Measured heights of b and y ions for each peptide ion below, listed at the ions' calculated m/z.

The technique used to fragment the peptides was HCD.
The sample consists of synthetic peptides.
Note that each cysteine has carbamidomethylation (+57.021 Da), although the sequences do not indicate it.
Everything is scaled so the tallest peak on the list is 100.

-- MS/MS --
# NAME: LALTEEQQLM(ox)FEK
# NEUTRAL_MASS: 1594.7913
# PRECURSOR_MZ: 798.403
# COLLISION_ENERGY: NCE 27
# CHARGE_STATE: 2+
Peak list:
Masse 147.113 Int. 21 = y1, Masse 185.128 Int. 75 = b2, Masse 276.155 Int. 14 = y2
Masse 298.213 Int. 28 = b3, Masse 399.260 Int. 23 = b4, Masse 423.224 Int. 36 = y3
Masse 528.303 Int. 7 = b5, Masse 534.755 Int. 2 = y8++, Masse 570.259 Int. 40 = y4
Masse 599.276 Int. 5 = y9++, Masse 649.800 Int. 25 = y10++, Masse 657.345 Int. 6 = b6
Masse 683.343 Int. 33 = y5, Masse 706.342 Int. 34 = y11++, Masse 741.861 Int. 6 = y12++
Masse 785.404 Int. 6 = b7, Masse 811.402 Int. 30 = y6, Masse 913.463 Int. 8 = b8
Masse 939.460 Int. 46 = y7, Masse 1026.547 Int. 8 = b9, Masse 1068.503 Int. 65 = y8
Masse 1173.582 Int. 5 = b10, Masse 1197.546 Int. 76 = y9, Masse 1298.593 Int. 100 = y10
Masse 1411.677 Int. 26 = y11, Masse 1449.693 Int. 4 = b12, Masse 1482.714 Int. 6 = y12

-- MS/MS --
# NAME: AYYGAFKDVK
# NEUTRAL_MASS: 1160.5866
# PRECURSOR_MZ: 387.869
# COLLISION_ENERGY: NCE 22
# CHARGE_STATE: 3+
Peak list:
Masse 147.113 Int. 8 = y1, Masse 235.108 Int. 16 = b2, Masse 246.181 Int. 60 = y2
Masse 318.689 Int. 1 = y5++, Masse 354.208 Int. 3 = y6++, Masse 361.208 Int. 2 = y3
Masse 382.719 Int. 13 = y7++, Masse 398.171 Int. 1 = b3, Masse 455.193 Int. 1 = b4
Masse 458.714 Int. 1 = b8++, Masse 464.250 Int. 100 = y8++, Masse 489.303 Int. 2 = y4
Masse 526.230 Int. 1 = b5, Masse 545.782 Int. 38 = y9++, Masse 636.372 Int. 5 = y5
Masse 707.409 Int. 5 = y6, Masse 764.430 Int. 20 = y7, Masse 916.420 Int. 1 = b8
Masse 927.493 Int. 2 = y8

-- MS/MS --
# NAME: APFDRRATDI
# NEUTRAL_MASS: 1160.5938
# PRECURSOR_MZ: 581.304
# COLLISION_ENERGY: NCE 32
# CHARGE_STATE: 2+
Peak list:
Masse 132.102 Int. 3 = y1, Masse 169.097 Int. 6 = b2, Masse 247.129 Int. 4 = y2
Masse 316.166 Int. 1 = b3, Masse 348.177 Int. 1 = y3, Masse 366.212 Int. 43 = y6++
Masse 372.201 Int. 7 = b6++, Masse 407.720 Int. 1 = b7++, Masse 423.725 Int. 2 = y7++
Masse 431.193 Int. 11 = b4, Masse 458.243 Int. 6 = b8++, Masse 497.259 Int. 2 = y8++
Masse 515.757 Int. 100 = b9++, Masse 545.786 Int. 7 = y9++, Masse 575.315 Int. 4 = y5
Masse 587.294 Int. 1 = b5, Masse 731.416 Int. 7 = y6

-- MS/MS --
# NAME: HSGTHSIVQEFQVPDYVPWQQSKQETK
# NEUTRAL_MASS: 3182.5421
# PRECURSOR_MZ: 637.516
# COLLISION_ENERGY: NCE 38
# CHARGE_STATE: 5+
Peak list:
Masse 147.113 Int. 22 = y1, Masse 225.098 Int. 14 = b2, Masse 248.160 Int. 13 = y2
Masse 260.617 Int. 7 = b5++, Masse 304.133 Int. 34 = b6++, Masse 326.173 Int. 3 = y8+++
Masse 360.675 Int. 35 = b7++, Masse 377.203 Int. 4 = y3, Masse 410.209 Int. 35 = b8++
Masse 474.238 Int. 75 = b9++, Masse 505.262 Int. 10 = y4, Masse 520.226 Int. 10 = b5
Masse 538.760 Int. 100 = b10++, Masse 581.796 Int. 5 = y9++, Masse 607.258 Int. 12 = b6
Masse 609.288 Int. 4 = b16+++, Masse 612.294 Int. 17 = b11++, Masse 630.323 Int. 43 = y10++
Masse 633.357 Int. 7 = y5, Masse 676.323 Int. 12 = b12++, Masse 679.857 Int. 6 = y11++
Masse 761.388 Int. 8 = y12++, Masse 819.411 Int. 32 = b8, Masse 848.447 Int. 12 = y7
Masse 867.428 Int. 8 = y14++, Masse 947.469 Int. 12 = b9, Masse 976.506 Int. 12 = y8
Masse 1076.512 Int. 10 = b10, Masse 1162.585 Int. 8 = y9, Masse 1223.580 Int. 4 = b11
Masse 1259.638 Int. 50 = y10

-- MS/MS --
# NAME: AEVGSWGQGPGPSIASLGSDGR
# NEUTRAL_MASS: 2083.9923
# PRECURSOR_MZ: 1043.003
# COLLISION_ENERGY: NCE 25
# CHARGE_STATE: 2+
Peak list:
Masse 175.119 Int. 6 = y1, Masse 201.087 Int. 13 = b2, Masse 232.140 Int. 30 = y2
Masse 300.155 Int. 6 = b3, Masse 347.167 Int. 12 = y3, Masse 357.177 Int. 7 = b4
Masse 434.199 Int. 16 = y4, Masse 444.209 Int. 13 = b5, Masse 491.221 Int. 77 = y5
Masse 604.305 Int. 25 = y6, Masse 607.312 Int. 5 = y13++, Masse 630.288 Int. 20 = b6
Masse 635.823 Int. 5 = y14++, Masse 687.310 Int. 10 = b7, Masse 691.337 Int. 62 = y7
Masse 699.852 Int. 5 = y15++, Masse 728.363 Int. 8 = y16++, Masse 762.374 Int. 64 = y8
Masse 815.368 Int. 33 = b8, Masse 821.403 Int. 29 = y17++, Masse 864.919 Int. 9 = y18++
Masse 872.390 Int. 28 = b9, Masse 875.458 Int. 15 = y9, Masse 893.429 Int. 20 = y19++
Masse 942.964 Int. 23 = y20++, Masse 962.490 Int. 5 = y10, Masse 969.442 Int. 3 = b10
Masse 1007.485 Int. 1 = y21++, Masse 1026.464 Int. 9 = b11, Masse 1059.543 Int. 28 = y11
Masse 1116.564 Int. 9 = y12, Masse 1123.517 Int. 1 = b12, Masse 1210.549 Int. 3 = b13
Masse 1213.617 Int. 77 = y13, Masse 1270.639 Int. 100 = y14, Masse 1323.633 Int. 7 = b14
Masse 1394.670 Int. 9 = b15, Masse 1398.697 Int. 15 = y15, Masse 1455.719 Int. 51 = y16
Masse 1481.702 Int. 3 = b16, Masse 1594.786 Int. 5 = b17, Masse 1641.798 Int. 6 = y17
Masse 1651.807 Int. 1 = b18, Masse 1728.830 Int. 1 = y18, Masse 1785.851 Int. 3 = y19

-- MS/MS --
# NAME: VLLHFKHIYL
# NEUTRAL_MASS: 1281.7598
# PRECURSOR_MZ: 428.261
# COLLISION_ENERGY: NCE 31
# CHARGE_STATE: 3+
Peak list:
Masse 132.102 Int. 52 = y1, Masse 213.160 Int. 34 = b2, Masse 295.165 Int. 100 = y2
Masse 463.303 Int. 9 = b4, Masse 479.269 Int. 66 = y7++, Masse 535.811 Int. 28 = y8++
Masse 545.308 Int. 24 = y4, Masse 592.353 Int. 10 = y9++, Masse 673.403 Int. 17 = y5
Masse 820.472 Int. 29 = y6, Masse 957.531 Int. 17 = y7

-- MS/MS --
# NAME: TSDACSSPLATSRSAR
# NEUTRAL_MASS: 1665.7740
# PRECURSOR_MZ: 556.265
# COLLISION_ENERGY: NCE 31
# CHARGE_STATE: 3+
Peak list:
Masse 175.119 Int. 5 = y1, Masse 189.087 Int. 14 = b2, Masse 246.156 Int. 1 = y2
Masse 288.664 Int. 1 = y5++, Masse 304.114 Int. 17 = b3, Masse 333.188 Int. 1 = y3
Masse 339.188 Int. 1 = y6++, Masse 374.707 Int. 1 = y7++, Masse 375.151 Int. 5 = b4
Masse 479.775 Int. 20 = y9++, Masse 523.291 Int. 26 = y10++, Masse 535.182 Int. 1 = b5
Masse 566.807 Int. 82 = y11++, Masse 646.822 Int. 100 = y12++, Masse 677.369 Int. 1 = y6
Masse 682.341 Int. 77 = y13++, Masse 739.854 Int. 96 = y14++, Masse 748.406 Int. 1 = y7
Masse 783.370 Int. 22 = y15++, Masse 861.490 Int. 1 = y8, Masse 958.543 Int. 1 = y9
Masse 1045.575 Int. 1 = y10, Masse 1132.607 Int. 1 = y11

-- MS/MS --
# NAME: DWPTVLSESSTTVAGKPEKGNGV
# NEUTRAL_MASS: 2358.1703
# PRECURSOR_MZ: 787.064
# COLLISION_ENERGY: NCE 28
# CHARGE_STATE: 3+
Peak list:
Masse 118.086 Int. 7 = y1, Masse 302.114 Int. 40 = b2, Masse 474.267 Int. 7 = y5
Masse 672.859 Int. 6 = y14++, Masse 700.362 Int. 40 = y7, Masse 712.366 Int. 7 = b6
Masse 716.376 Int. 21 = y15++, Masse 780.897 Int. 22 = y16++, Masse 824.413 Int. 90 = y17++
Masse 880.955 Int. 100 = y18++, Masse 885.479 Int. 27 = y9, Masse 930.489 Int. 41 = y19++
Masse 956.516 Int. 27 = y10, Masse 981.013 Int. 25 = y20++, Masse 1029.539 Int. 55 = y21++
Masse 1055.584 Int. 10 = y11, Masse 1156.632 Int. 7 = y12

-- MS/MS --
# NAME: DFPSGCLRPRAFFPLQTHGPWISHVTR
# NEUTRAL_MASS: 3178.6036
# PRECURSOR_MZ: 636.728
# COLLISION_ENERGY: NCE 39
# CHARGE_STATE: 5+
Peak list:
Masse 175.119 Int. 68 = y1, Masse 256.651 Int. 27 = y4++, Masse 263.103 Int. 15 = b2
Masse 276.167 Int. 27 = y2, Masse 300.167 Int. 19 = y5++, Masse 300.168 Int. 19 = y7+++
Masse 375.235 Int. 59 = y3, Masse 397.212 Int. 13 = y10+++, Masse 430.895 Int. 6 = y11+++
Masse 449.748 Int. 5 = y7++, Masse 498.275 Int. 12 = y8++, Masse 512.294 Int. 51 = y4
Masse 526.785 Int. 13 = y9++, Masse 543.627 Int. 4 = y14+++, Masse 595.315 Int. 15 = y10++
Masse 599.326 Int. 100 = y5, Masse 641.672 Int. 7 = y16+++, Masse 645.839 Int. 35 = y11++
Masse 702.846 Int. 10 = b12++, Masse 712.410 Int. 46 = y6, Masse 766.410 Int. 7 = y13++
Masse 776.380 Int. 25 = b13++, Masse 814.936 Int. 17 = y14++, Masse 881.448 Int. 15 = b15++
Masse 898.489 Int. 21 = y7, Masse 995.542 Int. 32 = y8, Masse 997.523 Int. 9 = y17++
Masse 1052.564 Int. 43 = y9, Masse 1189.623 Int. 6 = y10

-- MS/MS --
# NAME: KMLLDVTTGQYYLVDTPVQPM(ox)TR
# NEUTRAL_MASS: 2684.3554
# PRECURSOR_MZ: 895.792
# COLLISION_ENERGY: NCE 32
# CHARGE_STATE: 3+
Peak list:
Masse 175.119 Int. 11 = y1, Masse 422.721 Int. 25 = y7++, Masse 473.245 Int. 13 = y8++
Masse 486.311 Int. 7 = b4, Masse 520.255 Int. 60 = y4, Masse 544.294 Int. 10 = b10++
Masse 601.338 Int. 14 = b5, Masse 625.826 Int. 24 = b11++, Masse 648.313 Int. 22 = y5
Masse 700.406 Int. 18 = b6, Masse 747.382 Int. 15 = y6, Masse 801.454 Int. 8 = b7
Masse 844.435 Int. 100 = y7, Masse 902.502 Int. 9 = b8, Masse 945.482 Int. 43 = y8
Masse 959.523 Int. 8 = b9, Masse 1060.509 Int. 62 = y9, Masse 1087.582 Int. 44 = b10
Masse 1159.578 Int. 25 = y10, Masse 1205.605 Int. 6 = b21++, Masse 1250.645 Int. 41 = b11
Masse 1272.662 Int. 7 = y11, Masse 1413.708 Int. 21 = b12, Masse 1526.792 Int. 6 = b13

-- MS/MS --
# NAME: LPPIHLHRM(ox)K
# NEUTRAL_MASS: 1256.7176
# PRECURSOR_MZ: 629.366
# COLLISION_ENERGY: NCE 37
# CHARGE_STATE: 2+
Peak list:
Masse 147.113 Int. 97 = y1, Masse 211.144 Int. 51 = b2, Masse 308.197 Int. 31 = b3
Masse 524.298 Int. 43 = y8++, Masse 572.824 Int. 100 = y9++, Masse 837.451 Int. 46 = y6
Masse 1047.588 Int. 79 = y8

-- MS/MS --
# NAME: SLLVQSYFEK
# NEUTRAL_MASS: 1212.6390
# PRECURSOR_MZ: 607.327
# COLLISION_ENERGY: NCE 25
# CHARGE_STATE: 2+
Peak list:
Masse 147.113 Int. 4 = y1, Masse 201.123 Int. 78 = b2, Masse 276.155 Int. 4 = y2
Masse 314.207 Int. 72 = b3, Masse 401.193 Int. 6 = y6++, Masse 413.276 Int. 15 = b4
Masse 423.224 Int. 9 = y3, Masse 450.727 Int. 6 = y7++, Masse 507.269 Int. 29 = y8++
Masse 541.334 Int. 3 = b5, Masse 563.811 Int. 2 = y9++, Masse 586.287 Int. 9 = y4
Masse 628.366 Int. 1 = b6, Masse 673.319 Int. 36 = y5, Masse 791.430 Int. 1 = b7
Masse 801.378 Int. 100 = y6, Masse 900.446 Int. 95 = y7, Masse 938.498 Int. 1 = b8
Masse 1013.530 Int. 86 = y8, Masse 1067.541 Int. 1 = b9, Masse 1126.614 Int. 1 = y9

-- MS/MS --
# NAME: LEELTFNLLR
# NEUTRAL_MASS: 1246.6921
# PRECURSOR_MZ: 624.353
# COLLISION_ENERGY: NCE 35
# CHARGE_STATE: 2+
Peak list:
Masse 175.119 Int. 51 = y1, Masse 243.134 Int. 100 = b2, Masse 288.203 Int. 13 = y2
Masse 372.177 Int. 50 = b3, Masse 401.287 Int. 8 = y3, Masse 515.330 Int. 24 = y4
Masse 586.308 Int. 5 = b5, Masse 662.398 Int. 45 = y5, Masse 763.446 Int. 77 = y6
Masse 876.530 Int. 46 = y7, Masse 1005.573 Int. 73 = y8, Masse 1134.615 Int. 17 = y9

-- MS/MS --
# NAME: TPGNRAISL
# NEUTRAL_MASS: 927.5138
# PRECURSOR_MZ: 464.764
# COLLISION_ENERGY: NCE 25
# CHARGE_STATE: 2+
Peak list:
Masse 132.102 Int. 7 = y1, Masse 199.108 Int. 8 = b2, Masse 219.134 Int. 29 = y2
Masse 256.129 Int. 1 = b3, Masse 263.640 Int. 1 = b5++, Masse 299.159 Int. 4 = b6++
Masse 332.218 Int. 1 = y3, Masse 355.701 Int. 14 = b7++, Masse 365.714 Int. 1 = y7++
Masse 370.172 Int. 1 = b4, Masse 399.217 Int. 16 = b8++, Masse 403.255 Int. 1 = y4
Masse 414.240 Int. 100 = y8++, Masse 526.273 Int. 1 = b5, Masse 559.356 Int. 1 = y5
Masse 597.310 Int. 5 = b6, Masse 673.399 Int. 3 = y6, Masse 710.394 Int. 21 = b7
Masse 730.421 Int. 24 = y7, Masse 797.426 Int. 5 = b8, Masse 827.473 Int. 8 = y8